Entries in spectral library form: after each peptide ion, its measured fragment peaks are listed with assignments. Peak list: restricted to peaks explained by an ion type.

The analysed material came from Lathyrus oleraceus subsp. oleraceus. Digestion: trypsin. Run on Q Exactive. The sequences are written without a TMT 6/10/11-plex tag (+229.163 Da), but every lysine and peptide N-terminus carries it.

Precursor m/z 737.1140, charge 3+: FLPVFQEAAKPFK
120.081,28 F immonium
230.170,100 intact tag
349.243,17 a1
376.275,24 y1
377.238,45 b1
462.327,9 a2
472.255,4 int. PVFQ
490.322,39 b2
523.344,4 y2
620.397,41 y3
686.443,13 b4
833.512,6 b5
977.658,9 y4
1048.689,7 y5
1090.618,4 b7
1119.729,9 y6
1161.647,4 b8
1248.773,4 y7
1523.898,5 y9
1720.014,7 y11
2209.328,9 p
Conf.: 99%

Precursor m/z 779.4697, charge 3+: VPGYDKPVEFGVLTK
120.081,2 F immonium
136.076,2 Y immonium
230.170,100 intact tag
301.244,33 a1
326.171,2 int. PVE
329.238,27 b1
376.275,12 y1
433.172,5 int. PGYD
477.323,12 y2
483.313,1 b3
554.385,2 int. KPV
590.407,11 y3
629.328,2 int. PVEFGV
683.427,2 int. KPVE
689.473,2 y4
746.497,8 y5
761.402,5 b5
790.430,10 int. PGYDK
887.479,1 int. PGYDKP
893.565,7 y6
1022.608,4 y7
1118.662,2 b6
1218.732,9 y9
1286.785,2 a8
1314.780,1 b8
1415.829,2 a9
1443.818,3 b9
1575.991,11 y10
1647.905,4 b11
2008.156,12 y14
2336.368,2 p
Conf.: 99%